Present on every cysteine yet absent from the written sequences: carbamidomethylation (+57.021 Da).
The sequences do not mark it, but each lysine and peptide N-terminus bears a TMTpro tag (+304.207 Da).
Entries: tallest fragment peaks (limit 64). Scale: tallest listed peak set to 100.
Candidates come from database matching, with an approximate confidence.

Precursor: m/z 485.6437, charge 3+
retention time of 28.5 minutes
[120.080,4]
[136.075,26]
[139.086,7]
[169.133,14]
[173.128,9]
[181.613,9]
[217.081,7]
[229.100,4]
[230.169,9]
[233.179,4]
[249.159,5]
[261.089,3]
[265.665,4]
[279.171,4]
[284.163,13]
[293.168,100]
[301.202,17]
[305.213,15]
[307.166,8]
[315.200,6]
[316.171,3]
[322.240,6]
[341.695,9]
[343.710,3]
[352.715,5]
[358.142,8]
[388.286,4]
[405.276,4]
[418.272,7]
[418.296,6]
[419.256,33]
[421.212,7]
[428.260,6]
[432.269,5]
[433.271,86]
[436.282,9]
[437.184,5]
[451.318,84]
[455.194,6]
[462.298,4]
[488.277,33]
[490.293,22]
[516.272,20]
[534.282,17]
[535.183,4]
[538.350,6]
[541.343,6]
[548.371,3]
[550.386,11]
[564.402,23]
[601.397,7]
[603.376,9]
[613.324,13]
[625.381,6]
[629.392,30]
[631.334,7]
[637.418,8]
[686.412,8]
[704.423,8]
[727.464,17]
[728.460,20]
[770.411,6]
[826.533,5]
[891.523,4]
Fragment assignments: 451.318 y1; 564.402 y2; 727.464 y3; 826.533 y4; 433.271 b1; 629.392 b3; 728.460 b4; 891.523 b5; 405.276 a1; 601.397 a3; 136.075 immonium Y; 305.213 tag ion
Call: QPVVYLK (confidence 0.98)
Monoisotopic mass: 1453.9154 Da | Matched intensity: 37% | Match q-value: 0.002 | Measured neutral mass: 1453.909 Da | Residues whose order the peaks leave open: P2-V3

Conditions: Species: Homo sapiens. Urea lysis, reduction and alkylation, chloroform-methanol precipitation, LysC/trypsin digestion, TMT labelling, basic pH reversed-phase fractionation (96 concatenated to 24, 12 analysed), LC-MS/MS on Orbitrap Eclipse. Experimental condition: material: Merkel cell carcinoma cells. The proteins had been digested by trypsin. The instrument was Orbitrap Eclipse, and the fragmentation method was HCD.